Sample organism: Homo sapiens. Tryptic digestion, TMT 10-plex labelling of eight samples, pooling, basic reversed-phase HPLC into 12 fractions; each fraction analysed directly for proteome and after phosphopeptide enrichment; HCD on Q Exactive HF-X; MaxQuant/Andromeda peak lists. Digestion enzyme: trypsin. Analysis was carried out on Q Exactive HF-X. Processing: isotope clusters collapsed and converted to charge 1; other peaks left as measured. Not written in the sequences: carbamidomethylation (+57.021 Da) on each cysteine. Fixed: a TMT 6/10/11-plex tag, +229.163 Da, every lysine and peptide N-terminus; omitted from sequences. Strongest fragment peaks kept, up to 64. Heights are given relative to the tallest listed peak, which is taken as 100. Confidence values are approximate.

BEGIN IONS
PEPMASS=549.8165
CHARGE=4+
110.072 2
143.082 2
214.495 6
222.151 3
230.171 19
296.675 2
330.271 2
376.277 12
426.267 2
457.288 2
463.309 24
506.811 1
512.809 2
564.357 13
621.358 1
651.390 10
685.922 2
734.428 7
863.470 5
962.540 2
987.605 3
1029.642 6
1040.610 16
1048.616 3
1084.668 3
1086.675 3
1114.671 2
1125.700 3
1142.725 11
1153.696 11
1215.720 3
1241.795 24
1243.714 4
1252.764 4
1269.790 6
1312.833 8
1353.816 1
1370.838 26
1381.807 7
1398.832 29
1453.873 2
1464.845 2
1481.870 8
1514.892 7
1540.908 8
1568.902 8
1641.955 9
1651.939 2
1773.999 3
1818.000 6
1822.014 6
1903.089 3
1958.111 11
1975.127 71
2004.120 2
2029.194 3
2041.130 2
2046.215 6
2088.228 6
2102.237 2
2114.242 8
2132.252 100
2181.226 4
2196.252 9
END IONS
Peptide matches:
  GRPCKIVEM[+15.9949]STSK (prob. 0.99)
PTMs: oxidation on M9; Molecular formula: C85[13C]12H169N22[15N]3O27S2; Error: -0.3 ppm; Bonds covered: 7 of 12
Fragment matches:
m/z 222.151: b2++
m/z 230.171: tag ion
m/z 376.277: y1
m/z 426.267: b2-NH3
m/z 463.309: y2
m/z 564.357: y3
m/z 651.390: y4
m/z 734.428: y5-CH4SO
m/z 863.470: y6-CH4SO
m/z 962.540: y7-CH4SO
m/z 1040.610: b5-NH3
m/z 1153.696: b6-NH3
m/z 1241.795: a7
m/z 1252.764: b7-NH3
m/z 1269.790: b7
m/z 1370.838: a8
m/z 1381.807: b8-NH3
m/z 1398.832: b8
m/z 1481.870: b9-CH4SO
m/z 1568.902: b10-CH4SO
m/z 2196.252: p